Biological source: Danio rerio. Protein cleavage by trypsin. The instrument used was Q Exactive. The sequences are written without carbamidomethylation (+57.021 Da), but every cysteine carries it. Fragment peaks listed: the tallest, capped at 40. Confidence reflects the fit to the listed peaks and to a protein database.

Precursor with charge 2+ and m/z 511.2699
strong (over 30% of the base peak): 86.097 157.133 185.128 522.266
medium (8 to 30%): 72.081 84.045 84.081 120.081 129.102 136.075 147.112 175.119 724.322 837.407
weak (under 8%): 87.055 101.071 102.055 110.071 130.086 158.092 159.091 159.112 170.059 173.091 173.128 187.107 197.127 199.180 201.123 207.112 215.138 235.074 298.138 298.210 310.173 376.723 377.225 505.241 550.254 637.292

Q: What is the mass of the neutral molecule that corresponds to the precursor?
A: First m/z − 1.00728, then × 2: 1020.525 Da.

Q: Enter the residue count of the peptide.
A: The peptide is 9 residues long.

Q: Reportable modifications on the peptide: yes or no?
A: Modifications to report: none.

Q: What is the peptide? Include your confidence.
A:
- ALLSDPSYR 0.99

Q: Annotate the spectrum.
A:
175.119	y(1) +R
522.266	y(4) +PSY
637.292	y(5) +D
724.322	y(6) +S
837.407	y(7) +L
185.128	b(2) +AL
298.210	b(3) +L
158.092	y(1)-NH3
505.241	y(4)-NH3
157.133	a(2)
173.128	int(LS-CO)
201.123	int(LS)
86.097	Imm-L/I
136.075	Imm-Y